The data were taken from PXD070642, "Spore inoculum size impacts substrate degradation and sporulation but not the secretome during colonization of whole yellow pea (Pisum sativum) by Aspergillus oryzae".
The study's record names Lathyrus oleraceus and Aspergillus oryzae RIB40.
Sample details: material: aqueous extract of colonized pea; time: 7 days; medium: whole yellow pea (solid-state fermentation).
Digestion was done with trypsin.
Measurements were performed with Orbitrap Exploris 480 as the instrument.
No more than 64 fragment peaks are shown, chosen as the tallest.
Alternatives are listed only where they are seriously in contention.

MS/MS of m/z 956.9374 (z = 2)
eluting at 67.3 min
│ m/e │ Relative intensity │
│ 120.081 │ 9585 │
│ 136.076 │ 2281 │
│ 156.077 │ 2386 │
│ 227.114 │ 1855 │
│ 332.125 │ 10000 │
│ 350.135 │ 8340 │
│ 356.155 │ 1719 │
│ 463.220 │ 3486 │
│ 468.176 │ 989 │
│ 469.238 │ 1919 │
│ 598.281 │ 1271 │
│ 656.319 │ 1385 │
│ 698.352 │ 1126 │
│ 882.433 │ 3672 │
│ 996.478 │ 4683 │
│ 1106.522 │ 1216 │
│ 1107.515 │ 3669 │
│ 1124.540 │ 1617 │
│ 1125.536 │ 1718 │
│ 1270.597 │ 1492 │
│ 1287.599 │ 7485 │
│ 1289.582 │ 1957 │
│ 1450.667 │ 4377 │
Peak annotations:
156.08,y1
227.11,y2
356.16,y3
469.24,y4
882.43,y8
996.48,y9
1124.54,y10
1287.60,y11
1450.67,y12
350.14,b3
463.22,b4
1106.52,y10-H2O
1107.52,y10-NH3
332.13,b3-H2O
120.08,F immonium
136.08,Y immonium
1125.54,y10 isotope
Interpretation: DSFLYYQNGQDILEAH (confident)
Modifications: none; Calculated monoisotopic mass: 1911.8639 Da; Bonds covered: 10 of 15; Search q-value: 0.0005; Source protein: SspA (sspA, C5H8J4); Location: 18-33; Organism: Aspergillus oryzae; Measured neutral mass: 1911.860 Da; Peptide ends: one end was not made by the enzyme